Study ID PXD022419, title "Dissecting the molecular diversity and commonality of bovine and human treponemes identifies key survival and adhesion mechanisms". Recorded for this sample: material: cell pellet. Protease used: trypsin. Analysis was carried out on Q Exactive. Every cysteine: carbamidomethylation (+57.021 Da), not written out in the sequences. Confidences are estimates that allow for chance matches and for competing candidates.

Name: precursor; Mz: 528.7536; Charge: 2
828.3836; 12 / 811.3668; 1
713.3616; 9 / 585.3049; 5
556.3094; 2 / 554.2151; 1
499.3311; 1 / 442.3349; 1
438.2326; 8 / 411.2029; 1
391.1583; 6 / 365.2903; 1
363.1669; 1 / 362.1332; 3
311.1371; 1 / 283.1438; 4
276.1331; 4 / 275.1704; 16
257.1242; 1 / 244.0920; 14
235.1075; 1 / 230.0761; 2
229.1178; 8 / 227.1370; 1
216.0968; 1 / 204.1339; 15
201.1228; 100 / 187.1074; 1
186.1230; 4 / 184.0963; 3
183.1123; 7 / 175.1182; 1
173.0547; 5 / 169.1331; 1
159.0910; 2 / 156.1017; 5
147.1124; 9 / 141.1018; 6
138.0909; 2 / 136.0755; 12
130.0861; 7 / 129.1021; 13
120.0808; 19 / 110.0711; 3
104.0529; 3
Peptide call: DLDGAFYAGK (confidence 0.99)
Molecular formula: C48H69N11O16; Calculated monoisotopic mass: 1055.4924 Da; Matched intensity: 84%; Cleavages seen: 7 of 9; Precursor neutral mass: 1055.493 Da
Peak labels: {"imm. F": 120.08, "y1-H2O": 129.10, "y1-NH3": 130.09, "imm. Y": 136.08, "y1": 147.11, "internal DG": 173.05, "y2-H2O": 186.12, "y2-NH3": 187.11, "a2": 201.12, "y2": 204.13, "b2": 229.12, "internal YA": 235.11, "internal DGA": 244.09, "y3": 275.17, "internal GAF": 276.13, "internal FY-CO": 283.14, "internal FY": 311.14, "internal DGAF": 391.16, "y4": 438.23, "y5": 585.30, "y7": 713.36, "y8-NH3": 811.37, "y8": 828.38}